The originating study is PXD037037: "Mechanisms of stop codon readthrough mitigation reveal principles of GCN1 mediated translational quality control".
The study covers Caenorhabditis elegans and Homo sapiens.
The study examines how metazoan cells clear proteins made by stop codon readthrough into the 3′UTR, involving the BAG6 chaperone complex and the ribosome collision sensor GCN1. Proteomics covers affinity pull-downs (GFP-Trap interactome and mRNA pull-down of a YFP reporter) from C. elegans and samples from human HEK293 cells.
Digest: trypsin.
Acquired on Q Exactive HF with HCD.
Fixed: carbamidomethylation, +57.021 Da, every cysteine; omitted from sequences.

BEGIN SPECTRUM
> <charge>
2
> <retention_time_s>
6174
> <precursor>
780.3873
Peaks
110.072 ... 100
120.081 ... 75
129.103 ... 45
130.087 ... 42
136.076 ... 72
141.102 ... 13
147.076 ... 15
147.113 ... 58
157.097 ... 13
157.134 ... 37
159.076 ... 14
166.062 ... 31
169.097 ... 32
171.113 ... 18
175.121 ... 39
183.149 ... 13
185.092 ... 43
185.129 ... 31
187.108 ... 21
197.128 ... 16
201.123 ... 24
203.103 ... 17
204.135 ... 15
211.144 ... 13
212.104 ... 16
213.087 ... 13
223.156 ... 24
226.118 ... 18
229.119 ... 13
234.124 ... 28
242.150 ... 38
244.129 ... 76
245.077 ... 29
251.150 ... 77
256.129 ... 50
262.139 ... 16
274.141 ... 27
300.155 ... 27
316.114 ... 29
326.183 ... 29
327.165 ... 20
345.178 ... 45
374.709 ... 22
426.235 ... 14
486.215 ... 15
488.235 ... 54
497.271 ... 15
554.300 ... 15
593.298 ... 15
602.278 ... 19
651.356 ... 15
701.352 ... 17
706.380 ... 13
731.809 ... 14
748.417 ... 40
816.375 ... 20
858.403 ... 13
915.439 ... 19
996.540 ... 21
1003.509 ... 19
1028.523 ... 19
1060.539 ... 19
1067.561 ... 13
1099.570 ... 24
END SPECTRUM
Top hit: ALDEAGPAEIAEM(+15.99)VK
Certainty: probable, 90%
Calculated monoisotopic mass: 1558.7549 Da
Explained intensity: 18%
Protein's organism: Caenorhabditis elegans
Measured neutral mass: 1558.760 Da
Fragment assignments:
- 147.113: y1+
- 593.298: y5+
- 706.380: y6+
- 1003.509: y9+
- 1060.539: y10+
- 185.129: b2+
- 300.155: b3+
- 129.103: y1-H2O+
- 130.087: y1-NH3+
- 996.540: y10-CH4SO+
- 157.134: a2+